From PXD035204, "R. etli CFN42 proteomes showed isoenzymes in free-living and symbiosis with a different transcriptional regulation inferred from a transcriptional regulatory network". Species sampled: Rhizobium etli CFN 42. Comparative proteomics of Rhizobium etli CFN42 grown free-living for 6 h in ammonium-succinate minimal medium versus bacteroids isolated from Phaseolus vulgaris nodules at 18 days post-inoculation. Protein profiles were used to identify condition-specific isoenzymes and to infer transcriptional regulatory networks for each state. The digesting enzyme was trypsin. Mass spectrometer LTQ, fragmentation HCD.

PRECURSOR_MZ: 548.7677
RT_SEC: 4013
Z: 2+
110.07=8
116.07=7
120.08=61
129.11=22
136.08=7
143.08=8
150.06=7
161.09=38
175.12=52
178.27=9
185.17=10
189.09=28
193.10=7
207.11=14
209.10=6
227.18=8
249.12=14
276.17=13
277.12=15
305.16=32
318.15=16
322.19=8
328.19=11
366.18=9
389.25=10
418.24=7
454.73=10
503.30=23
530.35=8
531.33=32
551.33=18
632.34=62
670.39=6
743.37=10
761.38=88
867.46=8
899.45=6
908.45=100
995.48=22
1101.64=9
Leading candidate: TSFEENLTR, 0.99
PTMs: none
Theoretical neutral mass: 1095.5197 Da
Intensity explained: 68%
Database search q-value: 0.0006
Protein's organism: Rhizobium etli
Precursor neutral mass: 1095.521 Da
Residues whose order the peaks leave open: none
What each peak is:
175.12,y1
276.17,y2
389.25,y3
503.30,y4
632.34,y5
761.38,y6
908.45,y7
454.73,y7++
995.48,y8
189.09,b2
743.37,y6-H2O
318.15,b3-H2O
161.09,a2
249.12,internal FE-CO
277.12,internal FE
120.08,F immonium